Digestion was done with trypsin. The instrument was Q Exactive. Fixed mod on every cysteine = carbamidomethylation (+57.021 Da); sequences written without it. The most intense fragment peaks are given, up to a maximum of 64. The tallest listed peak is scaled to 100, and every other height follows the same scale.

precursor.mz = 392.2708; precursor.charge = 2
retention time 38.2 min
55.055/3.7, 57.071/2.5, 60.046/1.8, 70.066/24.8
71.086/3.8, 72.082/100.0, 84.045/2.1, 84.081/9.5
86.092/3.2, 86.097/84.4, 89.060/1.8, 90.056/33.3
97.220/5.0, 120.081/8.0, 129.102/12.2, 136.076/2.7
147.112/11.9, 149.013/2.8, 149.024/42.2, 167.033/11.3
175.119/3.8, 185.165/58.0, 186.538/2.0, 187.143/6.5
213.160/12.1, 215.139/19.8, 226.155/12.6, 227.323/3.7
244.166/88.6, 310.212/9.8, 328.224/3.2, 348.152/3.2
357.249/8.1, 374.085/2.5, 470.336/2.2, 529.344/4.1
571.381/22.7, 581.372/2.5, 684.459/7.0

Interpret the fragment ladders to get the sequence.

From precursor m/z 392.2708 and charge 2+, the neutral mass comes to 782.527 Da.

In the y series, reading runs from the C-terminus and begins at water plus a proton (19.018):
y1 147.112: +128.094 = K
y2 244.166: +97.054 = P
y3 357.249: +113.083 = L/I
y4 470.336: +113.087 = L/I
y5 571.381: +101.045 = T
y6 684.459: +113.078 = L/I
Final y -> MH+: 99.08 = V

VLTLLPK, calculated mass 782.527 Da, is the peptide that was matched. Caveat: nothing in these steps tells L from I.

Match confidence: secure, 99%
Assigned peaks:
ion	m/z
immonium P	70.066
immonium V	72.082
immonium K-17	84.081
immonium L/I	86.097
y1-18	129.102
y1	147.112
a2	185.165
LT-28 internal	187.143
b2	213.160
LT internal	215.139
y2-18	226.155
y2	244.166
LTL-18 internal	310.212
LTL internal	328.224
y3	357.249
y4	470.336
y5	571.381
y6	684.459